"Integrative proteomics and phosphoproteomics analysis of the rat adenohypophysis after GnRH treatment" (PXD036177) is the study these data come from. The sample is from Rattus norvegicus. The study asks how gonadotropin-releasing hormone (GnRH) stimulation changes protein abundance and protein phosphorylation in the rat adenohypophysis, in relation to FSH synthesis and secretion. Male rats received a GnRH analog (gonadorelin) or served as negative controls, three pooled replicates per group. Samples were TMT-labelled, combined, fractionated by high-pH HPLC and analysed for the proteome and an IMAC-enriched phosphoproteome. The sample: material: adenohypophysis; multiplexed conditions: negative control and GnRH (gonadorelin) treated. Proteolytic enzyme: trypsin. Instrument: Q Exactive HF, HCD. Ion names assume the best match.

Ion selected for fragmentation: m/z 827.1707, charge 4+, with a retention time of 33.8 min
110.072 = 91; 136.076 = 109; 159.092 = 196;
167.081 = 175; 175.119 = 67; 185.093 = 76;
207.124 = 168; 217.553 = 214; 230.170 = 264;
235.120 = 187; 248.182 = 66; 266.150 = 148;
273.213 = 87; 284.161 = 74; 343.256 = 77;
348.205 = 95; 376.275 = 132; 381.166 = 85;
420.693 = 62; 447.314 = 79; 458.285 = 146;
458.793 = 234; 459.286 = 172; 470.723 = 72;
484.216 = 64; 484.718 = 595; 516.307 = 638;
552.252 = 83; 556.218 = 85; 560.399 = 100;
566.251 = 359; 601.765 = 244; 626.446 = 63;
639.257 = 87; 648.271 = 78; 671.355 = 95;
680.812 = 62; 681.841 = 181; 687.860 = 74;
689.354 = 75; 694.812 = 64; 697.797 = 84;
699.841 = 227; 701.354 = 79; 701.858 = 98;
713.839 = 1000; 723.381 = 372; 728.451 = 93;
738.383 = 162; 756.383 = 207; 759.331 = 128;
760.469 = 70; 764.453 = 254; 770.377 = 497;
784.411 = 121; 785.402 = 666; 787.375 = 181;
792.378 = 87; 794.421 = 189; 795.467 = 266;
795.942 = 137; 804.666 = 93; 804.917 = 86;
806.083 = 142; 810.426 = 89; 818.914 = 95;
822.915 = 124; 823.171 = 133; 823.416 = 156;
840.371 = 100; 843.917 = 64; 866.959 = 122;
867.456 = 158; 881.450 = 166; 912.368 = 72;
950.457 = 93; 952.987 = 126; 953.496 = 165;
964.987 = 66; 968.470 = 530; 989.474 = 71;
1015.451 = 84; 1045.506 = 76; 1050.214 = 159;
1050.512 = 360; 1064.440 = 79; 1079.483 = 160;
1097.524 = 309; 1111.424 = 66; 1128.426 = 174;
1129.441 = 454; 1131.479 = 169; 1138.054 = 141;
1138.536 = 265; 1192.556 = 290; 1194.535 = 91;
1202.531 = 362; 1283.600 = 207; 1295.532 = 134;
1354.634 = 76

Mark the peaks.
  376.275 y1 +K(tmt)
  447.314 y2 +A
  560.399 y3 +L
  760.469 y5 +AE
  458.793 y6^2 +R
  516.307 y7^2 +D
  689.354 y10^2 +C(cam)AD
  810.426 y12^2 +LE
  866.959 y13^2 +L
  952.987 y15^2 +GD
  343.256 b1 +(tmt)-I
  458.285 b2 +N(deam)
  701.354 b7^2
  787.375 b9^2 +GD
  843.917 b10^2 +L
  964.987 b12^2 +LE
  822.915 precursor-17^4
  110.072 H immonium
  230.170 whole tag
  701.858 b7^2 isotope
  823.171 precursor-17^4 isotope
  823.416 precursor-17^4 2nd isotope
  867.456 y13^2 isotope
  953.496 y15^2 isotope

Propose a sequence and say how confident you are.
(tmt)-IN(deam)K(tmt)EC(cam)C(cam)HGDLLEC(cam)ADDRAELAK(tmt) (98%)

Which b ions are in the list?
b1, b2, b7, b9, b10 and b12.